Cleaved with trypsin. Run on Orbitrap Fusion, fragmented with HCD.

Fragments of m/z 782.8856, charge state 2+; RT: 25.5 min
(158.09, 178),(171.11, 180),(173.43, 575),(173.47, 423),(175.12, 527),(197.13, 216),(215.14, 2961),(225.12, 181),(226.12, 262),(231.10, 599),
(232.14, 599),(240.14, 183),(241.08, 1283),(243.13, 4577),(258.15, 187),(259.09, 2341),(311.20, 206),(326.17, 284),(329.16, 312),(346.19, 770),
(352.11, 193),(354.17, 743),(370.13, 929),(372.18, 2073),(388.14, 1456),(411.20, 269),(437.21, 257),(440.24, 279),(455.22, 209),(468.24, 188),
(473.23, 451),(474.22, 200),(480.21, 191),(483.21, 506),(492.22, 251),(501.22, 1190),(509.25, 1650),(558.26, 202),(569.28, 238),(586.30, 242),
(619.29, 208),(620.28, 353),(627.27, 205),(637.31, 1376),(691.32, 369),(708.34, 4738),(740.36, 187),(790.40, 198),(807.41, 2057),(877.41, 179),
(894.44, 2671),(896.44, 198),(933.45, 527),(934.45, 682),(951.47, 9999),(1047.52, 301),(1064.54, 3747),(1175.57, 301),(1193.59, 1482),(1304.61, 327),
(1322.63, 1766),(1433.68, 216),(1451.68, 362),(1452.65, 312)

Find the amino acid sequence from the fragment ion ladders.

Neutral mass 1563.757 Da (precursor m/z 782.8856, 2+).

y series, read from the C-terminus, starting from water plus a proton (19.018):
y1 175.12: +156.10 = R
y2 232.14: +57.02 = G
y3 346.19: +114.05 = N
y4 509.25: +163.06 = Y
y5 637.31: +128.06 = Q
y6 708.34: +71.03 = A
y7 807.41: +99.07 = V
y8 894.44: +87.03 = S
y9 951.47: +57.03 = G
y10 1064.54: +113.07 = L/I
y11 1193.59: +129.05 = E
y12 1322.63: +129.04 = E
y13 1451.68: +129.05 = E
From the final y ion to the full peptide (MH+): 113.08 = L/I

The b ladder begins at 1.007 (a proton) and is read from the N-terminus:
b2 243.13: +242.12 = a mass that would fit E + L/I, or K + N
b3 372.18: +129.05 = E
b4 501.22: +129.04 = E

Matched to IEEELGSVAQYNGR, 1563.753 Da calc. The ladders do not distinguish L from I.

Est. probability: 99%
Assignments: [(158.09, "y1-NH3"), (171.11, "int(LG)"), (175.12, "y1"), (215.14, "a2"), (225.12, "b2-H2O"), (231.10, "int(EE-CO)"), (232.14, "y2"), (240.14, "int(LGS-H2O)"), (241.08, "int(EE-H2O)"), (243.13, "b2"), (258.15, "int(LGS)"), (259.09, "int(EE)"), (329.16, "y3-NH3"), (346.19, "y3"), (354.17, "b3-H2O"), (370.13, "int(EEE-H2O)"), (372.18, "b3"), (388.14, "int(EEE)"), (473.23, "a4"), (483.21, "b4-H2O"), (492.22, "y4-NH3"), (501.22, "b4"), (509.25, "y4"), (620.28, "y5-NH3"), (637.31, "y5"), (691.32, "y6-NH3"), (708.34, "y6"), (807.41, "y7"), (894.44, "y8"), (933.45, "y9-H2O"), (951.47, "y9"), (1047.52, "y10-NH3"), (1064.54, "y10"), (1193.59, "y11"), (1322.63, "y12"), (1433.68, "y13-H2O"), (1451.68, "y13")]